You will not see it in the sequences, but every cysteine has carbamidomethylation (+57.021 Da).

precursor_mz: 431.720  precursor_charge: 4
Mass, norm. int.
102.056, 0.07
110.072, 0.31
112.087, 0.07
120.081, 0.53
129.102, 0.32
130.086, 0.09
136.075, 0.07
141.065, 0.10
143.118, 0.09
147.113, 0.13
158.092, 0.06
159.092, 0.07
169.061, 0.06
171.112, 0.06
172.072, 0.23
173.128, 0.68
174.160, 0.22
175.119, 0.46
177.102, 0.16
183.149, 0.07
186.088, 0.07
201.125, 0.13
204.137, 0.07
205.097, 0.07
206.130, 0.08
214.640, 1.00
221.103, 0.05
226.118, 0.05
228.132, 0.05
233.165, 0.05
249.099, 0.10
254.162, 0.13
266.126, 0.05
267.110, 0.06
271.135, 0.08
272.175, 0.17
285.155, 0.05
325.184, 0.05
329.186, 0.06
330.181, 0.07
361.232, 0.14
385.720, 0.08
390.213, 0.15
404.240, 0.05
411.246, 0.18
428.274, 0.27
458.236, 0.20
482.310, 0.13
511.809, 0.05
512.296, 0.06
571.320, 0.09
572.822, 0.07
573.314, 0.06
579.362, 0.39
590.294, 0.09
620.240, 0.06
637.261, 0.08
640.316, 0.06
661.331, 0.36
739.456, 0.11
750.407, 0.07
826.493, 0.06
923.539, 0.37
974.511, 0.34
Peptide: ANEHQGIGFLNDPRR, probability 0.99
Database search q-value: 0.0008
Protein: Regulator of nonsense transcripts 1 (Upf1, A0A0U1RS25)
Protein's organism: Rattus norvegicus
Neutral mass: 1722.851 Da
Annotation: {"immonium E": 102.056, "immonium H": 110.072, "immonium R-NH3": 112.087, "immonium F": 120.081, "a2+": 158.092, "b2-NH3+": 169.061, "y1+": 175.119, "b2+": 186.088, "y3-NH3++": 206.130, "y3++": 214.640, "int GIG": 228.132, "y6++": 385.720, "y3-NH3+": 411.246, "y3+": 428.274, "y10++": 572.822, "b6-NH3+": 620.240, "b6+": 637.261, "y5-NH3+": 640.316, "y8+": 974.511}

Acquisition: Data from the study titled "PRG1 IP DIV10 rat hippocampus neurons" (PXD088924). Derived from Rattus norvegicus. Proteolysis: trypsin. For these measurements the instrument was Q Exactive HF-X. Fragment m/z values are singly charged equivalents where a charge could be assigned, and as recorded otherwise.